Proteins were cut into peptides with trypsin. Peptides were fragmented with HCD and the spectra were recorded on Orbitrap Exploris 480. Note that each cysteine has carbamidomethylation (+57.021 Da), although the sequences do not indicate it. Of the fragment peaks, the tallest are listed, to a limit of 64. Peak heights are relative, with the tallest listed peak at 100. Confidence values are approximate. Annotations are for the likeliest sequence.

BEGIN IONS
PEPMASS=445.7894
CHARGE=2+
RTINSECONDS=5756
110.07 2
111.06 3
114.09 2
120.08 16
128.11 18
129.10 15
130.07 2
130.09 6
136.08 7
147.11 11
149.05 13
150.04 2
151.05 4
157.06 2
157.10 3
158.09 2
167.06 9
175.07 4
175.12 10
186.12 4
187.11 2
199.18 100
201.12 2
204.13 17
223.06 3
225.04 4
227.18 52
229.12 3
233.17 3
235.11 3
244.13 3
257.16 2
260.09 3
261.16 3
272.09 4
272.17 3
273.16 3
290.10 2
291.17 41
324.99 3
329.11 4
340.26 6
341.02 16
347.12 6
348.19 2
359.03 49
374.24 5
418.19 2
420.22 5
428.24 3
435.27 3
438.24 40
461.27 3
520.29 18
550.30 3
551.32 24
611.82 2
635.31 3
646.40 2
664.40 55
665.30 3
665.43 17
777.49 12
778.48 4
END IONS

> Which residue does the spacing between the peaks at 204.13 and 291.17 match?
The residue mass of serine (S) is 87.03, which matches the gap of 87.04.

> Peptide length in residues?
Length: 8 residues.

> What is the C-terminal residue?
Lysine, K.

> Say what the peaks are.
a2 = 199.18, y6 = 664.40, b2 = 227.18, y3 = 291.17, y4 = 438.24, y5 = 551.32, y2 = 204.13, imm(F) = 120.08, y1-H2O = 129.10, y7 = 777.49, y1 = 147.11, b3 = 340.26, y1-NH3 = 130.09, int LLF = 374.24, y4-H2O = 420.22, y2-H2O = 186.12, y3-H2O = 273.16, int FS = 235.11, int LF = 261.16, int LF-CO = 233.17, int LLFS = 461.27, int LFS = 348.19, y2-NH3 = 187.11, y6-H2O = 646.40

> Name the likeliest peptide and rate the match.
IILLFSGK - 0.99

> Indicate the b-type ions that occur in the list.
b2 and b3.